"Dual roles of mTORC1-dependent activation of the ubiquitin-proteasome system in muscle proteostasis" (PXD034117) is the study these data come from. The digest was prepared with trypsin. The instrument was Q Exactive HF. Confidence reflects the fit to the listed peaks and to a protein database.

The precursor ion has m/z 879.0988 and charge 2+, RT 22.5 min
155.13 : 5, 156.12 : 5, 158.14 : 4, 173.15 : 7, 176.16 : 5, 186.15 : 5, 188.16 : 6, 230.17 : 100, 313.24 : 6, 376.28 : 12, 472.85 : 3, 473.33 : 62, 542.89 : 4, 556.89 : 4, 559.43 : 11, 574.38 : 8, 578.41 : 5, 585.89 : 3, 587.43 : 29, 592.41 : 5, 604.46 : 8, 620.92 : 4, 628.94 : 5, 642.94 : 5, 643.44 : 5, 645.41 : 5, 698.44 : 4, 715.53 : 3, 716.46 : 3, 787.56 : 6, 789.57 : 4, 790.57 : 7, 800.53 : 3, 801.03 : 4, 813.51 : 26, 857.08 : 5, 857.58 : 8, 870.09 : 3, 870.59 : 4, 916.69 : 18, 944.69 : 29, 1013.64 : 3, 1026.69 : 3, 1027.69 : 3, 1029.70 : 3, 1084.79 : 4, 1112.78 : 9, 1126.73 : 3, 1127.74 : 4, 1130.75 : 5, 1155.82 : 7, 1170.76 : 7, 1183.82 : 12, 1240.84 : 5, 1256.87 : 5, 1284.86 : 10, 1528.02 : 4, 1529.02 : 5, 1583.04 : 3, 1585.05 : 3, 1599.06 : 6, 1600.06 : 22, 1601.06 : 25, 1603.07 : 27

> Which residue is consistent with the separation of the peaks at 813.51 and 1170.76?
The spacing comes out at 357.25. That corresponds to lysine (K) with a TMT 6/10/11-plex tag, residue mass 357.26.

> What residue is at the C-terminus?
Lysine (K).

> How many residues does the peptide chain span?
A total of 8 residues.

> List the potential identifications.
(tmt)-K(tmt)K(tmt)PAATPK(tmt), probability 0.99

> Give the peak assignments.
376.28 = y1 +K(tmt); 473.33 = y2 +P; 574.38 = y3 +T; 645.41 = y4 +A; 716.46 = y5 +A; 813.51 = y6 +P; 1170.76 = y7 +K(tmt); 585.89 = y7(2+); 587.43 = b1 +(tmt)-K(tmt); 944.69 = b2 +K(tmt); 1112.78 = b4 +PA; 556.89 = b4(2+); 1183.82 = b5 +A; 592.41 = b5(2+); 1284.86 = b6 +T; 642.94 = b6(2+); 698.44 = y5-18; 559.43 = a1; 916.69 = a2; 1084.79 = a4; 1155.82 = a5; 1256.87 = a6; 870.09 = precursor-18(2+); 230.17 = whole tag; 643.44 = b6(2+) iso1; 870.59 = precursor-18(2+) iso1

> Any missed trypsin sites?
1 found, after K1.

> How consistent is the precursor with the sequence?
By calculation the m/z is 879.0946, which means an error of +4.8 ppm.

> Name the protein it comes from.
Histone H1.0 (H1-0, P10922), residues 148 to 155 (other genes whose proteins hold it: 1).